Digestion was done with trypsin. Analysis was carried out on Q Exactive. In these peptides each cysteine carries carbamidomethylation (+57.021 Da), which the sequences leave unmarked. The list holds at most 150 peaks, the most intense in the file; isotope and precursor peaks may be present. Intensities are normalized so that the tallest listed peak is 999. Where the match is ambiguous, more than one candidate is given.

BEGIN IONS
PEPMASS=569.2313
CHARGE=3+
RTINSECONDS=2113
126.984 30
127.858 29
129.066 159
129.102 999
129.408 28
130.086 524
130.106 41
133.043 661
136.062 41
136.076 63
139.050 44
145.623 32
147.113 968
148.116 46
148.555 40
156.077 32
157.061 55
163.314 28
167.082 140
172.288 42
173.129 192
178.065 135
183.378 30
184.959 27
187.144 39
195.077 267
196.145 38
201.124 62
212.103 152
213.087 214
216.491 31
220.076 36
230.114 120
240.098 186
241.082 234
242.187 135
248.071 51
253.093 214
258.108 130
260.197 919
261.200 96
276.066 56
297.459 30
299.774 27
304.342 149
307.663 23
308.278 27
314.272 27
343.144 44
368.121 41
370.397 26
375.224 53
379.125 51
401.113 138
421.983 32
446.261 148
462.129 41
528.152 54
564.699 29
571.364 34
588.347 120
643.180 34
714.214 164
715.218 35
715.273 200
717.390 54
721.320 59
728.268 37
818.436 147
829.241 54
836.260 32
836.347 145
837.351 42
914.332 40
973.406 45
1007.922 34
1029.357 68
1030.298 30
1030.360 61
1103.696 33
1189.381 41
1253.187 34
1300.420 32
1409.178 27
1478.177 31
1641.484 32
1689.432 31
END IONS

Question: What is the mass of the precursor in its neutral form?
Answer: It is 1704.672 Da, since (m/z − 1.00728) × 3 gives that value.

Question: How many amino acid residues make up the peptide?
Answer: 14 amino acid residues.

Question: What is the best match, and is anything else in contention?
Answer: {"QECSIDHDCDADLK": "almost certain, 99%"}

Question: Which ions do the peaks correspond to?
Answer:
147.113	y1
260.197	y2
375.224	y3
446.261	y4
721.320	y6
836.347	y7
973.406	y8
258.108	b2
129.102	y1-H2O
130.086	y1-NH3
242.187	y2-H2O
240.098	b2-H2O
241.082	b2-NH3
401.113	b3-NH3
715.273	b6-H2O
230.114	a2
173.129	int. SI-CO
201.124	int. SI
220.076	int. CS-CO
248.071	int. CS
253.093	int. DH
276.066	int. DC
368.121	int. DHD
462.129	int. DCDA
528.152	int. DHDC
133.043	immonium C(cam)
130.106	y1-H2O isotope
148.116	y1 isotope
261.200	y2 isotope
837.351	y7 isotope

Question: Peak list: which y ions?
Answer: y1, y2, y3, y4, y6, y7 and y8.

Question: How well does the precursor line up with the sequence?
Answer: From the calculated m/z, 569.2313, an error of +0.1 ppm follows.

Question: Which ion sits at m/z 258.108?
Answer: The signal at m/z 258.108 corresponds to b2, namely the first 2 residues (QE), charge 1+.